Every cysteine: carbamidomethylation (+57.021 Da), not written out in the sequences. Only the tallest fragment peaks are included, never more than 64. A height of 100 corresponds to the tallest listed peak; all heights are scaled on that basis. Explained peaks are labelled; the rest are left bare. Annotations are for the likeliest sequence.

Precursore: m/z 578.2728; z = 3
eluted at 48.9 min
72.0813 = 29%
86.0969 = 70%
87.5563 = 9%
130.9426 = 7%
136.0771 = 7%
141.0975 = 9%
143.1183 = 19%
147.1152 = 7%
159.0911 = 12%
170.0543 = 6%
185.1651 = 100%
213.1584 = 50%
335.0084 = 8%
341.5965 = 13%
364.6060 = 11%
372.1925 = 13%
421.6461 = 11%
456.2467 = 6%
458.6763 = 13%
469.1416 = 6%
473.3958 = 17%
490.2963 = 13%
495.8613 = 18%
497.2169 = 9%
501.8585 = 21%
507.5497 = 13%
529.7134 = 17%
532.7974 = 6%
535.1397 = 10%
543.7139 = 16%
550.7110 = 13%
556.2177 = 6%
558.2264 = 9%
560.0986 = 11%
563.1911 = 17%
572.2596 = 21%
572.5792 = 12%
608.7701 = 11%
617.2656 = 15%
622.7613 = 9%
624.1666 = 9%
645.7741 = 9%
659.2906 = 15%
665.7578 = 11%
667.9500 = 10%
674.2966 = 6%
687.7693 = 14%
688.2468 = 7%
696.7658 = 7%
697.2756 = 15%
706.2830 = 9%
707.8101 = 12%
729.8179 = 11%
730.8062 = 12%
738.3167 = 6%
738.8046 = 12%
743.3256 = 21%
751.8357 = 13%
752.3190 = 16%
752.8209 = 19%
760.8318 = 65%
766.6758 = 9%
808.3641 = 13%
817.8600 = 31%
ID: unidentified
Neutral mass: 1731.797 Da

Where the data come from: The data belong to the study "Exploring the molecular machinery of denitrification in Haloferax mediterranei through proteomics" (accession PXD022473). Organism: Haloferax mediterranei ATCC 33500. Digested with trypsin. Fragmentation technique: CID.